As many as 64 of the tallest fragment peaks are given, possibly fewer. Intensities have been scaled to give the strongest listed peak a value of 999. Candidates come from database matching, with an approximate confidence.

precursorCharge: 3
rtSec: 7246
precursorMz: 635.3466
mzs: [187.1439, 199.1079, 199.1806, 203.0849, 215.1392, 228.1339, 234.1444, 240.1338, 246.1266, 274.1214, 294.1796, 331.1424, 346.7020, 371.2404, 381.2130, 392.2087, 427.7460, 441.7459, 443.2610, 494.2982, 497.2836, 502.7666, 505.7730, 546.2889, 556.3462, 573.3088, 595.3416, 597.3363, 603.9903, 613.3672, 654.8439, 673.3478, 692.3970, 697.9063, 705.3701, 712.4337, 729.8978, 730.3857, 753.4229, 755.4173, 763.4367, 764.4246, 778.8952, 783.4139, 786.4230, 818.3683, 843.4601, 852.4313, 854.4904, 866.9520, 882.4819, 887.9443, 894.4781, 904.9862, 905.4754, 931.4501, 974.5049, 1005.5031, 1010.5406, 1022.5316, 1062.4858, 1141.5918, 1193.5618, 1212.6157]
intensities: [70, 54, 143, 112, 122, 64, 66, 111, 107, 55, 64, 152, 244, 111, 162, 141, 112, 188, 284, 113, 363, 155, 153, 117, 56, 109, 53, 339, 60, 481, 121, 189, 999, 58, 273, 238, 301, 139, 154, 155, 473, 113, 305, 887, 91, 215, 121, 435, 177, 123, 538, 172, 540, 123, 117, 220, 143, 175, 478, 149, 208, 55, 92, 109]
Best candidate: TLRPEWVQMAPTLFSK
Confidence in the match: 99%
Modified residues: none; Chemical formula: C88H138N22O23S; Protein: CDK2-associated and cullin domain-containing protein 1 (CACUL1, Q86Y37); Precursor neutral mass: 1903.018 Da
Annotation: 234.1444 y2, 381.2130 y3, 494.2982 y4, 595.3416 y5, 692.3970 y6, 346.7020 y6^2+, 763.4367 y7, 894.4781 y8, 1022.5316 y9, 215.1392 b2, 371.2404 b3, 597.3363 b5, 783.4139 b6, 392.2087 b6^2+, 882.4819 b7, 441.7459 b7^2+, 1010.5406 b8, 505.7730 b8^2+, 1141.5918 b9, 1212.6157 b10, 1005.5031 y9-17, 502.7666 y9-18^2+, 187.1439 a2, 755.4173 a6, 854.4904 a7, 199.1079 int(PT), 203.0849 int(MA), 228.1339 int(VQ), 331.1424 int(QMA), 546.2889 int(PTLFS)

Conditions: Source species: Homo sapiens. The sample: run type: fraction series; material: cell lysate tryptic digest; method: 2D SCX-RP UHPLC-MS/MS, long gradients; fraction: SCX 100 mM salt step. Frag. method: HCD.